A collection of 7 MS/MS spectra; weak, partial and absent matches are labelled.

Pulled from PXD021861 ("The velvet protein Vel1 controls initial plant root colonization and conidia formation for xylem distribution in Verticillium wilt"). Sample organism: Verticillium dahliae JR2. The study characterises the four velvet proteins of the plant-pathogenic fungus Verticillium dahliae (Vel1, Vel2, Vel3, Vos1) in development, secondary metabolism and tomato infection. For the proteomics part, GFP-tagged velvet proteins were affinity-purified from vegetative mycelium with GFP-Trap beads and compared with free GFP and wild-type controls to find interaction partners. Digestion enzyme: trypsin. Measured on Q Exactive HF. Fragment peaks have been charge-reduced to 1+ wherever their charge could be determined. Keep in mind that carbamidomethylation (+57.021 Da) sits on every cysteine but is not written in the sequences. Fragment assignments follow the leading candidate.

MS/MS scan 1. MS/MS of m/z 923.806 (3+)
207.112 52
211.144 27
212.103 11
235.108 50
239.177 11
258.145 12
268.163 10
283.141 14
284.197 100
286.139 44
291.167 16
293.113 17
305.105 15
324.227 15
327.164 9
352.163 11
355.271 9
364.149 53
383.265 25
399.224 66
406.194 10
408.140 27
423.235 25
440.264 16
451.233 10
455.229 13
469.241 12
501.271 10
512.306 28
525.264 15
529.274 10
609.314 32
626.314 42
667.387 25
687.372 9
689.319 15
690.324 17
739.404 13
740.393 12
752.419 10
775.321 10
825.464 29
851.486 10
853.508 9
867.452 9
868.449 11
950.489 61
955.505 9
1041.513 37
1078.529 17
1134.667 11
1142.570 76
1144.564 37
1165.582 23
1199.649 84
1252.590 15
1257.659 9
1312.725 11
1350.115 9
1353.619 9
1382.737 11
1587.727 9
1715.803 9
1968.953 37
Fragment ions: {"423.235": "y3", "609.314": "y4", "950.489": "y8", "1078.529": "y9", "1165.582": "y10", "1252.590": "y11", "1587.727": "y14", "1715.803": "y16", "1968.953": "y19", "1041.513": "y20++", "235.108": "b2", "364.149": "b3", "687.372": "b6", "207.112": "a2", "268.163": "internal LPG", "324.227": "internal LPL", "406.194": "internal YEL", "529.274": "internal PGVGAF"}
Likeliest peptide: AYELPLLPGVGAFSTSSQGANVWFTR via the M+1 peak (confidence 90%)
Chemical formula: C128H190N32O37
Precursor neutral mass: 2768.396 Da (M+1 peak)

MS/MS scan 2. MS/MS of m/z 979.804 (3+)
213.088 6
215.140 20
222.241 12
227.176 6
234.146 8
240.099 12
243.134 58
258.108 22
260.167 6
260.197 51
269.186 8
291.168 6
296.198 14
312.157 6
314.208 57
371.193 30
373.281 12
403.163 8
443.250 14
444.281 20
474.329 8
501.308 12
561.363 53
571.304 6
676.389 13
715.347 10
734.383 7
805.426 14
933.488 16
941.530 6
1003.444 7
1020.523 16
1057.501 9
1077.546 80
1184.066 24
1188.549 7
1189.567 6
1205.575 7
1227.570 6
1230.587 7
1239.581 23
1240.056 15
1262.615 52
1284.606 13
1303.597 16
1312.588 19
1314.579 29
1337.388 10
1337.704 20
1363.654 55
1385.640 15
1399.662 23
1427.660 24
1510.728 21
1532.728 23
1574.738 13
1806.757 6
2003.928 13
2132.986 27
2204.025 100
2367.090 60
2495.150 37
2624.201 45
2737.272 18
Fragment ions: {"260.197": "y2", "373.281": "y3", "474.329": "y4", "561.363": "y5", "676.389": "y6", "805.426": "y7", "933.488": "y8", "1020.523": "y9", "1077.546": "y10", "1262.615": "y12", "1363.654": "y13", "1510.728": "y14", "2204.025": "y20", "2367.090": "y21", "1184.066": "y21++", "2495.150": "y22", "2624.201": "y23", "1312.588": "y23++", "2737.272": "y24", "314.208": "b3", "443.250": "b4", "571.304": "b5", "734.383": "b6", "1057.501": "b9", "1314.579": "b11", "1427.660": "b12", "1574.738": "b13", "2132.986": "b19", "1239.581": "y22-NH3++", "1303.597": "y23-H2O++", "296.198": "b3-H2O", "215.140": "internal TI", "227.176": "internal LL", "240.099": "internal EQ-H2O", "243.134": "internal LE", "258.108": "internal EQ", "371.193": "internal LEQ"}
Likeliest peptide: SLLEQYAETEQLFTGQGSQEDSTILK with a sodium ion in place of a proton (+21.982 Da) (unlocalised) (confidence 90%)
Precursor neutral mass: 2936.390 Da

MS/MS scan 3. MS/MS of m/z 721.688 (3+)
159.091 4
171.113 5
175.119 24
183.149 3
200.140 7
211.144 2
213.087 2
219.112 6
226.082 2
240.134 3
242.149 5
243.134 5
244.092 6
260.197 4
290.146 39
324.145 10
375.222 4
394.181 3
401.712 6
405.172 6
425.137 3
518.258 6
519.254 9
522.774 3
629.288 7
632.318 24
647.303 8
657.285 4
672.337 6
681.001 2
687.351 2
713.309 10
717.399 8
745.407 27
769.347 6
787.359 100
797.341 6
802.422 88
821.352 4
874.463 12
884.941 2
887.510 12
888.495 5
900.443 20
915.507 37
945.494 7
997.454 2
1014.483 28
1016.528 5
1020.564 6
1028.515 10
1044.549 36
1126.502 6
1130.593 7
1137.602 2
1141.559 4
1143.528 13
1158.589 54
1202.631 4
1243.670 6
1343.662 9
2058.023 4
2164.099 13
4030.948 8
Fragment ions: no assignments
Likeliest peptide: no confident match
Precursor neutral mass: 2162.042 Da

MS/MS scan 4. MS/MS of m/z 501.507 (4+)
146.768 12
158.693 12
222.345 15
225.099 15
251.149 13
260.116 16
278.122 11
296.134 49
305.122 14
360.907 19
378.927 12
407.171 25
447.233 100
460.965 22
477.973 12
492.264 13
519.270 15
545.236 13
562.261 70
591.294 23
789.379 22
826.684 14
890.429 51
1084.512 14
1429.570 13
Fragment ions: {"447.233": "y4", "562.261": "y5", "789.379": "y7", "890.429": "y8", "1084.512": "y10", "591.294": "y11++", "545.236": "y5-NH3", "519.270": "b5-H2O", "225.099": "internal SH", "251.149": "internal HI", "296.134": "internal ASH"}
Likeliest peptide: LQASHITAPGHTNLN(deam)SQGR (confidence 90%)
Chemical formula: C83H135N29O29
Precursor neutral mass: 2001.999 Da

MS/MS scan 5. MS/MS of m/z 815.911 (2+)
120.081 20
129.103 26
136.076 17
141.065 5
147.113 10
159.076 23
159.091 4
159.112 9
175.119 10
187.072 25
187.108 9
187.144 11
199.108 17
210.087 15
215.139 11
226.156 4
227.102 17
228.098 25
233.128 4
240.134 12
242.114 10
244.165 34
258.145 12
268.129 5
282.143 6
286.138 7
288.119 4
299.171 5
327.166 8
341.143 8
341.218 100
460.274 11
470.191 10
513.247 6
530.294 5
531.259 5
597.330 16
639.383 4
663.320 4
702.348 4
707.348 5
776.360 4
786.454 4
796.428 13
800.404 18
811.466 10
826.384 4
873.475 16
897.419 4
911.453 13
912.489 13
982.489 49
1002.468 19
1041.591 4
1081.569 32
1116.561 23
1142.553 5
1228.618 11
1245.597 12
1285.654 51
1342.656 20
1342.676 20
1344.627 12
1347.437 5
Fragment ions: {"147.113": "y1", "460.274": "y4", "597.330": "y5", "796.428": "y7", "911.453": "y8", "982.489": "y9", "1081.569": "y10", "1228.618": "y11", "1285.654": "y12", "159.076": "b2", "129.103": "y1-H2O", "258.145": "y2-H2O", "141.065": "b2-H2O", "228.098": "b3-H2O", "327.166": "b4-H2O", "531.259": "b6-H2O", "286.138": "internal VAD", "120.081": "imm F"}
Likeliest peptide: GTSVGFVADAQHALEK via the M+1 peak (confidence 90%)
Chemical formula: C71H112N20O24
Precursor neutral mass: 1629.807 Da (M+1 peak)

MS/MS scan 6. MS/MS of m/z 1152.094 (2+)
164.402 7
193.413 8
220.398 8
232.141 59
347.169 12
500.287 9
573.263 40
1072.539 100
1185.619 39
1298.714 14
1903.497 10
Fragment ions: {"232.141": "y2", "347.169": "y3", "573.263": "y5", "1072.539": "y10", "1185.619": "y11", "1298.714": "y12", "500.287": "internal PFAAI"}
Likeliest peptide: TGLGWDLDFIIPFAAIPEN(deam)GR (confidence 90%)
Chemical formula: C108H159N25O31
Precursor neutral mass: 2302.173 Da

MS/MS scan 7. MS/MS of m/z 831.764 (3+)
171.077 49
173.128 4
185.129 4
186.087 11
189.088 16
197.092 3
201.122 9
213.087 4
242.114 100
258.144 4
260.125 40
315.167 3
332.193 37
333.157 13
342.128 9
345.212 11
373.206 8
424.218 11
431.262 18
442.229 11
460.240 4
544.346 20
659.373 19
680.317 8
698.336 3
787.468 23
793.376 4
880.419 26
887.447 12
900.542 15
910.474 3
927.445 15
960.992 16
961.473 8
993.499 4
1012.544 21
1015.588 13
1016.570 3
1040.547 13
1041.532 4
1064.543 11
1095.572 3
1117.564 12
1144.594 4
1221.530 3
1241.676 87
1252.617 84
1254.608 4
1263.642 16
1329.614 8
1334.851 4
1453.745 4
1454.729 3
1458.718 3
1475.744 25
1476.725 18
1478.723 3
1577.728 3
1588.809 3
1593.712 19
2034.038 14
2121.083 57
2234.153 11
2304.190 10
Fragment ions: no assignments
Likeliest peptide: unknown
Precursor neutral mass: 2492.270 Da